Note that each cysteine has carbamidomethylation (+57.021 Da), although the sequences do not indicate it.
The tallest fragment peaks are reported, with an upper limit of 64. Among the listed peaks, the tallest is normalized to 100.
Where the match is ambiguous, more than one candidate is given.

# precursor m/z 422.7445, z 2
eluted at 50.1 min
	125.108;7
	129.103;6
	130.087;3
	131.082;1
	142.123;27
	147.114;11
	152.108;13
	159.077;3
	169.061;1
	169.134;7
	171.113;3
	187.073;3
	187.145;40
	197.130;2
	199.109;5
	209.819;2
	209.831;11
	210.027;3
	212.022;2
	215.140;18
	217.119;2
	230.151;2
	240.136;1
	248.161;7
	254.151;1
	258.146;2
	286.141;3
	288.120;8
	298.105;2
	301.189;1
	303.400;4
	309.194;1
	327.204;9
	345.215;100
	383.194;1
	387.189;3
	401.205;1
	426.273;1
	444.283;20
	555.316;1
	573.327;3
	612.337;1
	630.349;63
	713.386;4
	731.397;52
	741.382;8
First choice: LTGEVPTK
How sure: 99%
Could also be: none found
Formula: C37H65N9O13
Precursor mass error: +5.0 ppm
Explained intensity: 80%
Bonds covered: 7 of 7
Precursor neutral mass: 843.474 Da
Order not fixed by the main ion series: none
Peak identities: y1-H2O (129.103); y1-NH3 (130.087); int(TG-CO) (131.082); y1 (147.114); int(TG) (159.077); int(GE-H2O) (169.061); int(PT-CO) (171.113); int(GE) (187.073); a2 (187.145); b2-H2O (197.130); int(PT) (199.109); b2 (215.140); y2-H2O (230.151); y2 (248.161); b3-H2O (254.151); int(GEV) (286.141); int(TGE) (288.120); y3-H2O (327.204); y3 (345.215); b4-H2O (383.194); int(TGEV) (387.189); b4 (401.205); y4-H2O (426.273); y4 (444.283); y5-H2O (555.316); y5 (573.327); y6-H2O (612.337); y6 (630.349); y7-H2O (713.386); y7 (731.397)

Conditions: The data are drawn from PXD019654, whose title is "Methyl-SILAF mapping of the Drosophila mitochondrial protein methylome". Source species: Drosophila melanogaster. Protease: trypsin. The data were collected using HCD fragmentation.